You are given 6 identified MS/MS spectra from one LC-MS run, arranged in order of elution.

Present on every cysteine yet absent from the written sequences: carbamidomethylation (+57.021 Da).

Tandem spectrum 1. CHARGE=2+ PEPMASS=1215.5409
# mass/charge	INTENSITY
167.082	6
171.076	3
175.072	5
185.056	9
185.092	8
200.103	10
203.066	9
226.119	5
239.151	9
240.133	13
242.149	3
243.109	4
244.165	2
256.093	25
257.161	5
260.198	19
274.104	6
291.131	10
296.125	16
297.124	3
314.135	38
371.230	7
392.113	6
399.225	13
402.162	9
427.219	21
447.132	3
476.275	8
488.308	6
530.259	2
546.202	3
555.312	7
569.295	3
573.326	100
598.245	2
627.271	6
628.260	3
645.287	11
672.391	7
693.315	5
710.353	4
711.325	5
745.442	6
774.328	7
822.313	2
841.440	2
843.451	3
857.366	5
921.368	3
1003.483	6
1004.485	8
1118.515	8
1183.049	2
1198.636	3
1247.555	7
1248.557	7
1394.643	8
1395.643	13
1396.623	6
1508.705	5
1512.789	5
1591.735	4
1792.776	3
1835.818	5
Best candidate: DSAQKDEM[Oxidation]IFEDCGNVPSEIK via the M+2 peak
Confidence: 0.99
Monoisotopic mass: 2427.0570 Da | Intensity explained: 75% | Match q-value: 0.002 | Observed mass: 2429.067 Da (M+2 peak)
Explained peaks:
  260.198 y2+
  476.275 y4+
  573.326 y5+
  672.391 y6+
  843.451 y8+
  1003.483 y9+
  1118.515 y10+
  1247.555 y11+
  1394.643 y12+
  203.066 b2+
  274.104 b3+
  402.162 b4+
  530.259 b5+
  645.287 b6+
  774.328 b7+
  921.368 b8+
  371.230 y3-H2O+
  555.312 y5-H2O+
  185.056 b2-H2O+
  256.093 b3-H2O+
  627.271 b6-H2O+
  628.260 b6-NH3+
  857.366 b8-CH4SO+
  175.072 a2+
  167.082 int(PS-H2O)
  185.092 int(PS)
  200.103 int(AQ)
  257.161 int(QK)
  296.125 int(PSE-H2O)
  314.135 int(PSE)
  392.113 int(DEM[Oxidation])
  427.219 int(PSEI)
  447.132 int(DCGN)
  1004.485 y9+ iso1
  1248.557 y11+ iso1
  1395.643 y12+ iso1

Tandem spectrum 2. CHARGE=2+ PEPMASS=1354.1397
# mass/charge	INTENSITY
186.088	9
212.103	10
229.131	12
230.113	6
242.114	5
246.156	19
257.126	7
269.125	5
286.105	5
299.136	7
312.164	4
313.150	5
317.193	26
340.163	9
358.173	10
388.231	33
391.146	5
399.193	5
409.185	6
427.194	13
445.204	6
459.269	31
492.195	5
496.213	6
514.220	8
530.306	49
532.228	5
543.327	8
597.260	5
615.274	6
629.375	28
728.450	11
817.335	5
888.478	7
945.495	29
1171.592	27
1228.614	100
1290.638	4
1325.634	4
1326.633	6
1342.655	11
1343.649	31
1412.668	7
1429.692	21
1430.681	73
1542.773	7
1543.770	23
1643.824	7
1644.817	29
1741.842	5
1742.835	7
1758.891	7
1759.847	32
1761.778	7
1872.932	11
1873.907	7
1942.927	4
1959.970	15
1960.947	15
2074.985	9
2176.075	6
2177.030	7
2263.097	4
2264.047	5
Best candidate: GAGATSSTDSLDTLSN[Deamidated]GPEGCVVAAAAAR
Confidence: 0.98
Monoisotopic mass: 2706.2403 Da | Intensity explained: 80% | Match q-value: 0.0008 | Observed mass: 2706.265 Da
Explained peaks:
  246.156 y2+
  317.193 y3+
  388.231 y4+
  459.269 y5+
  530.306 y6+
  629.375 y7+
  728.450 y8+
  888.478 y9+
  945.495 y10+
  1171.592 y12+
  1228.614 y13+
  1343.649 y14+
  1430.681 y15+
  1543.770 y16+
  1644.817 y17+
  1759.847 y18+
  1872.932 y19+
  1959.970 y20+
  2074.985 y21+
  1325.634 y28++
  186.088 b3+
  257.126 b4+
  358.173 b5+
  445.204 b6+
  229.131 y2-NH3+
  1326.633 y14-NH3+
  1412.668 y15-H2O+
  1741.842 y18-H2O+
  1742.835 y18-NH3+
  1942.927 y20-NH3+
  340.163 b5-H2O+
  427.194 b6-H2O+
  514.220 b7-H2O+
  615.274 b8-H2O+
  817.335 b10-H2O+
  212.103 int(GAT-H2O)
  230.113 int(GAT)
  391.146 int(SSTD)

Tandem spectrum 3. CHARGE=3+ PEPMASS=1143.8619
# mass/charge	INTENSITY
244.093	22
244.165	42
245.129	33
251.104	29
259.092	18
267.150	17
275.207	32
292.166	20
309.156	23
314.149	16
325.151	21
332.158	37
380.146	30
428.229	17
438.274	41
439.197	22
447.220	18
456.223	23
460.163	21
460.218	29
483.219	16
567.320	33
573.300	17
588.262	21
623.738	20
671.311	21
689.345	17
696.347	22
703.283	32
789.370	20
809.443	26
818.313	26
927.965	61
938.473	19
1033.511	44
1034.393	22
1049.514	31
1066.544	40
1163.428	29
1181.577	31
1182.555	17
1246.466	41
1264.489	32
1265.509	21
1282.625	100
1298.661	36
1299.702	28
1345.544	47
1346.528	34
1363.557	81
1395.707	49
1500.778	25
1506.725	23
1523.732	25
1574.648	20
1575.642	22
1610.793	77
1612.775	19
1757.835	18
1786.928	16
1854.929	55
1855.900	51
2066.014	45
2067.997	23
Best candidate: GDADTKDDSEETVPNPFSQLTDQELEEYKK via the M+1 peak
Confidence: 0.99
Monoisotopic mass: 3427.5427 Da | Intensity explained: 76% | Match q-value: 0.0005 | Observed mass: 3428.564 Da (M+1 peak)
Explained peaks:
  275.207 y2+
  438.274 y3+
  567.320 y4+
  696.347 y5+
  809.443 y6+
  938.473 y7+
  1066.544 y8+
  1181.577 y9+
  1282.625 y10+
  1395.707 y11+
  1523.732 y12+
  1610.793 y13+
  1757.835 y14+
  1854.929 y15+
  927.965 y15++
  2066.014 y17+
  1033.511 y17++
  244.093 b3+
  460.163 b5+
  588.262 b6+
  703.283 b7+
  818.313 b8+
  1034.393 b10+
  1163.428 b11+
  1264.489 b12+
  1363.557 b13+
  1574.648 b15+
  1049.514 y8-NH3+
  689.345 y11-H2O++
  1506.725 y12-NH3+
  1246.466 b12-H2O+
  623.738 b12-H2O++
  1345.544 b13-H2O+
  1346.528 b13-NH3+
  245.129 int(PF)
  259.092 int(EE)
  292.166 int(YK)
  309.156 int(PNP)
  314.149 int(PFS-H2O)
  332.158 int(PFS)
  456.223 int(PNPF)
  460.218 int(PFSQ)
  573.300 int(PFSQL)
  671.311 int(PNPFSQ)
  1575.642 b15+ iso1

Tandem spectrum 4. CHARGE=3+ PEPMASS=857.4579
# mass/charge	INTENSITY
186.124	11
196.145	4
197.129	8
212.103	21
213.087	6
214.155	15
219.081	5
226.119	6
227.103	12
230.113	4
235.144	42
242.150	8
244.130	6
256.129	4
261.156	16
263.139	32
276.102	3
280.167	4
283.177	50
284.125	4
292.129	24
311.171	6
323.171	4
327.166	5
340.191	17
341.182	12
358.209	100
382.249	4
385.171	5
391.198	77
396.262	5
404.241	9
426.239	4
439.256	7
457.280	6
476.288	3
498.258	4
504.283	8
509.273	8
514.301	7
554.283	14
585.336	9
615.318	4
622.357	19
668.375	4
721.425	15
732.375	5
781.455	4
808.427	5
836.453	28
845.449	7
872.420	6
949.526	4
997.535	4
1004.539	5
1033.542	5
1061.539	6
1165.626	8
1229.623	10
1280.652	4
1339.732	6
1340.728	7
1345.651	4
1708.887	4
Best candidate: VYQIPGKPEIVDPASELM[Oxidation]AGVPNK via the M+2 peak
Confidence: 0.99
Monoisotopic mass: 2567.3305 Da | Intensity explained: 82% | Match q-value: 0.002 | Observed mass: 2569.352 Da (M+2 peak)
Explained peaks:
  261.156 y2+
  358.209 y3+
  457.280 y4+
  514.301 y5+
  585.336 y6+
  732.375 y7+
  845.449 y8+
  1061.539 y10+
  1229.623 y12+
  615.318 y12++
  263.139 b2+
  391.198 b3+
  504.283 b4+
  1339.732 b12+
  244.130 y2-NH3+
  341.182 y3-NH3+
  668.375 y7-CH4SO+
  781.455 y8-CH4SO+
  997.535 y10-CH4SO+
  1165.626 y12-CH4SO+
  1280.652 y13-CH4SO+
  498.258 b9-NH3++
  235.144 a2+
  476.288 a4+
  186.124 int(GK)
  197.129 int(VP)
  212.103 int(PN)
  213.087 int(DP)
  214.155 int(QI-CO)
  219.081 int(M[Oxidation]A)
  227.103 int(PE)
  242.150 int(QI)
  256.129 int(PAS)
  276.102 int(M[Oxidation]AG)
  283.177 int(PGK)
  284.125 int(DPA)
  292.129 int(YQ)
  311.171 int(VPN)
  385.171 int(PASE)
  396.262 int(IPGK)
  439.256 int(PEIV)
  509.273 int(PGKPE)
  554.283 int(PEIVD)
  622.357 int(PGKPEI)
  1340.728 b12+ iso1

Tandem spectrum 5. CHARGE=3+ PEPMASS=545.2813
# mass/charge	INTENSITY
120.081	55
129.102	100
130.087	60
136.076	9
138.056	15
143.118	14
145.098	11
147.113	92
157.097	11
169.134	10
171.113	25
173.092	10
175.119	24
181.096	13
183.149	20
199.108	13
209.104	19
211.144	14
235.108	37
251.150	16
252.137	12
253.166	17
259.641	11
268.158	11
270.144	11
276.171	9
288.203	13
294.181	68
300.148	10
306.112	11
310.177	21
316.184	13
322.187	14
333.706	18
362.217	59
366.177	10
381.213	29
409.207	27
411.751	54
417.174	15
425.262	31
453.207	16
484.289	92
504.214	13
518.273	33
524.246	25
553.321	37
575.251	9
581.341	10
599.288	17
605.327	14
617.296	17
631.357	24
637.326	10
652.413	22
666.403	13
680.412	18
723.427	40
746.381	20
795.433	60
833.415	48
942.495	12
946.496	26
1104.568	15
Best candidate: LPTAM[Oxidation]SALSDLHAYK
Confidence: 0.99
Monoisotopic mass: 1632.8181 Da | Intensity explained: 45% | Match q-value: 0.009 | Observed mass: 1632.822 Da
Explained peaks:
  147.113 y1+
  310.177 y2+
  381.213 y3+
  518.273 y4+
  259.641 y4++
  631.357 y5+
  316.184 y5++
  746.381 y6+
  833.415 y7+
  946.496 y8+
  1104.568 y10+
  211.144 b2+
  617.296 b6+
  129.102 y1-H2O+
  130.087 y1-NH3+
  294.181 b3-H2O+
  599.288 b6-H2O+
  183.149 a2+
  252.137 int(PTA-H2O)
  270.144 int(PTA)
  306.112 int(AM[Oxidation]S)
  322.187 int(LHA)
  366.177 int(DLH)
  453.207 int(SDLH)
  504.214 int(PTAM[Oxidation]S)
  575.251 int(PTAM[Oxidation]SA)
  136.076 immonium Y

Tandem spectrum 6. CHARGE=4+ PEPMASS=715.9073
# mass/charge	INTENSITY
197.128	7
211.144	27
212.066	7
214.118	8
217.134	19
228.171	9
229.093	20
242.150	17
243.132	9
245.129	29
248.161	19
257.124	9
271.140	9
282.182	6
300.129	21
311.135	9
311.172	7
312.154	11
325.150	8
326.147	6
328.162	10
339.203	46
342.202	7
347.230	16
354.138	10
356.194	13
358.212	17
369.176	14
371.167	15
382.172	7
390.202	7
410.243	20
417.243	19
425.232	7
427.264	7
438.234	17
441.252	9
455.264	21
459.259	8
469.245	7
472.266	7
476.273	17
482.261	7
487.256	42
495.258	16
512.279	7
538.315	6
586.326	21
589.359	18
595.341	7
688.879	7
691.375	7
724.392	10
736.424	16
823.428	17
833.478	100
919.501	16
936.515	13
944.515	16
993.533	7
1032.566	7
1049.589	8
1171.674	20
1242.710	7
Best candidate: ALGNVGPVDLLVNNAAVAPLQPFLEVTK via the M+1 peak
Confidence: 0.95
Monoisotopic mass: 2858.5906 Da | Intensity explained: 82% | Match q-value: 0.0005 | Observed mass: 2859.600 Da (M+1 peak)
Explained peaks:
  248.161 y2+
  347.230 y3+
  476.273 y4+
  589.359 y5+
  736.424 y6+
  833.478 y7+
  417.243 y7++
  1171.674 y10+
  1242.710 y11+
  242.150 b3+
  356.194 b4+
  455.264 b5+
  512.279 b6+
  823.428 b9+
  936.515 b10+
  944.515 y8-NH3+
  472.266 y8-H2O++
  438.234 b5-NH3+
  495.258 b6-NH3+
  691.375 b8-NH3+
  1032.566 b11-NH3+
  427.264 a5+
  197.128 int(PV)
  211.144 int(PL)
  214.118 int(NV)
  217.134 int(PF-CO)
  229.093 int(NN)
  245.129 int(PF)
  257.124 int(NAA)
  271.140 int(GNV)
  282.182 int(APL)
  300.129 int(NNA)
  312.154 int(PVD)
  328.162 int(VNN)
  339.203 int(PLQ)
  342.202 int(DLL)
  358.212 int(PFL)
  369.176 int(GPVD)
  371.167 int(NNAA)
  390.202 int(FLE)
  410.243 int(APLQ)
  487.256 int(PFLE)
  586.326 int(PFLEV)

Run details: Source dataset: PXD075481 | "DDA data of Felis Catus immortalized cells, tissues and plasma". The biological source of the sample is Felis catus. Experimental condition: material: brain tissue; health: healthy. The proteins were cleaved with trypsin. Recorded with HCD fragmentation (instrument: Q Exactive HF).